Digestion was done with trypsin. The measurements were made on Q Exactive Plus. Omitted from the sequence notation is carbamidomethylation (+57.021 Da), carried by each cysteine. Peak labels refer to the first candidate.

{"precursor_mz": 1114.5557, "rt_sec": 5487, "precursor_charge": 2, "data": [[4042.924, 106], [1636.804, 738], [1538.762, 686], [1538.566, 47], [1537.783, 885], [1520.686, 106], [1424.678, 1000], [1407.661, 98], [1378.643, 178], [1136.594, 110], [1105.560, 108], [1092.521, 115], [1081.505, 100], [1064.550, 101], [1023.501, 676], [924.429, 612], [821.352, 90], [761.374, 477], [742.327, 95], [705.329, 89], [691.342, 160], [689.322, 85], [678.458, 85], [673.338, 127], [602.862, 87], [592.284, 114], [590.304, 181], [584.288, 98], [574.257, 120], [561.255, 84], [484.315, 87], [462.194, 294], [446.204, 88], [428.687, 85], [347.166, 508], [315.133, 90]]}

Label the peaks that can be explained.
y12 (1424.678), y13 (1537.783), y14 (1636.804), y9 (1023.501), y8 (924.429), y3 (347.166), y7 (761.374), y4 (462.194), b6 (691.342), b6-H2O (673.338), b5-H2O (574.257), b9 (1092.521), b5 (592.284), y10 (1136.594), prec-H2O(2+) (1105.560), y12-NH3 (1407.661), b4-H2O (446.204), y5 (561.255)

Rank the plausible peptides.
- FTNTQVICQIVYSLVDGDR - 0.99

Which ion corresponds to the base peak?
m/z 1424.678 = y12; the last 12 residues (CQIVYSLVDGDR), charge 1+.

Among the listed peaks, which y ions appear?
y3, y4, y5, y7, y8, y9, y10, y12, y13 and y14.